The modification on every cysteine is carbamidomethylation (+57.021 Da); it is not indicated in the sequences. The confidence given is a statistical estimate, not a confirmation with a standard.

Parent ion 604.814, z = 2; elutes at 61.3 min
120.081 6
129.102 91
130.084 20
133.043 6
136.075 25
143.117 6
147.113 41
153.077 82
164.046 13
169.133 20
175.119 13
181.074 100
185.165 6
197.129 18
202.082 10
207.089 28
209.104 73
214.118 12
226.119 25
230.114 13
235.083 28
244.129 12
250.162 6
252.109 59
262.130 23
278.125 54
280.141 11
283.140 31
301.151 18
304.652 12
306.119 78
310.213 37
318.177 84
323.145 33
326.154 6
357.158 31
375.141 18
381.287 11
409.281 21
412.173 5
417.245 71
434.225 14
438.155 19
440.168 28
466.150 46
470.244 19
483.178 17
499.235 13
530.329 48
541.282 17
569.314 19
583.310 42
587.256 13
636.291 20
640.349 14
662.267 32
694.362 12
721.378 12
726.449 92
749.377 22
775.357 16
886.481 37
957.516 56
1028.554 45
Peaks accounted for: y_1+ at 147.113; y_3+ at 318.177; y_4+ at 417.245; y_5+ at 530.329; y_7+ at 726.449; y_8+ at 886.481; y_9+ at 957.516; y_10+ at 1028.554; b_1+ at 181.074; b_2+ at 252.109; b_3+ at 323.145; b_4+ at 483.178; y_1-H2O+ at 129.102; y_1-NH3+ at 130.084; y_2-NH3+ at 244.129; y_3-NH3+ at 301.151; a_1+ at 153.077; int. PV-CO at 169.133; int. PV at 197.129; int. PVL at 310.213; int. CPV at 357.158; int. PVLV at 409.281; int. CPVL at 470.244; immonium C(cam) at 133.043
First choice: [Carbamyl]-HAACPVLVGNK [90%]
PTMs: carbamylation on the N-terminus | Monoisotopic mass: 1207.6132 Da | Matched intensity: 56% | Cleavages seen: 8 of 10 | Organism: Homo sapiens

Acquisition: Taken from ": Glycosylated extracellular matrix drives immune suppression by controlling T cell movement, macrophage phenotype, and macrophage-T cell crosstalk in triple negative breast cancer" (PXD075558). The sample was taken from Homo sapiens. enzyme=trypsin. Measured on Q Exactive.